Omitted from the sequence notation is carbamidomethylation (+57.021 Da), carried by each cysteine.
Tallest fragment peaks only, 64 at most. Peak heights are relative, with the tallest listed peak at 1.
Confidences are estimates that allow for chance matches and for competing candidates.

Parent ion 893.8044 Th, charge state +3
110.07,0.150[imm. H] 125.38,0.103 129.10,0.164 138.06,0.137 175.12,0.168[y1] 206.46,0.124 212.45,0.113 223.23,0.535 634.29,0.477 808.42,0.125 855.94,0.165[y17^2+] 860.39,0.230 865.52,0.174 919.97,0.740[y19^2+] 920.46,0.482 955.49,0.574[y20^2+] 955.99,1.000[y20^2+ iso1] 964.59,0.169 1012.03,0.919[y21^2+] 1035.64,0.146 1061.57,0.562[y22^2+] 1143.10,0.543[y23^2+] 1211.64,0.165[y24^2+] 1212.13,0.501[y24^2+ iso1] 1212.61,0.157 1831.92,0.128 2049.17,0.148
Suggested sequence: KQHYVLAGASGSPGEEVAIRPSTAPR at M+1
Confidence: good, 85%
Chemical formula: C116H188N36O37
Theoretical neutral mass: 2677.3936 Da
Intensity explained: 62%
Cleavages seen: 8 of 25
Protein match: Huntingtin-interacting protein 1-related protein (HIP1R, O75146)
Protein's organism: Homo sapiens
Measured neutral mass: 2678.391 Da (M+1 peak)
Stretches of unproven order: K1-Q2, G8-A9, S10-P25

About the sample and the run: The specimen is from Homo sapiens. The sample: material: liver tissue; method: LC-MS/MS, Q Exactive HF. Protease: trypsin. Which fragmentation method? HCD.